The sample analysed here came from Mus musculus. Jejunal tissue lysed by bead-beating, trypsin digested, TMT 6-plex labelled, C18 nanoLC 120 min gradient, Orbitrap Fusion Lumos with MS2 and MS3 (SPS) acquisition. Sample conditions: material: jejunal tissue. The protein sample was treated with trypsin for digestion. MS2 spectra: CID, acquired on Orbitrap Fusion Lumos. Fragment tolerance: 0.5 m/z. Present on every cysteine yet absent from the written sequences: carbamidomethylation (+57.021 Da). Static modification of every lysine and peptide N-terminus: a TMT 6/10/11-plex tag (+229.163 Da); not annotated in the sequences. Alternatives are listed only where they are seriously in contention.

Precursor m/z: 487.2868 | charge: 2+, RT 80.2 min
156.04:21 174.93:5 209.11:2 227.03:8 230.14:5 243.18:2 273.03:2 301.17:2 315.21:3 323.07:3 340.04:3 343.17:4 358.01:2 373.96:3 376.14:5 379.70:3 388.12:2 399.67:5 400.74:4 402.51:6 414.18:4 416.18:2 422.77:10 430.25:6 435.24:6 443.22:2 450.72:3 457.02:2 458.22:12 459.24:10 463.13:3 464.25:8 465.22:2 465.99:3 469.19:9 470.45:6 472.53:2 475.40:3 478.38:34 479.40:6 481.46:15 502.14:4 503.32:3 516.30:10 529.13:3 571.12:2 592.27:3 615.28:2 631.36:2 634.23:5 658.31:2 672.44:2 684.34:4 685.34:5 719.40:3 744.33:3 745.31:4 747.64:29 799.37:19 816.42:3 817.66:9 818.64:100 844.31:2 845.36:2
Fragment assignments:
156.04	y1
227.03	y2
340.04	y3
631.36	y6
343.17	b1
634.23	b4
747.64	b5
818.64	b6
209.11	y2-18
315.21	a1
478.38	precursor-18^2
Candidate: LFSGLAH
P(correct): 0.80
Competing matches: other (0.20)
Precursor neutral mass: 972.559 Da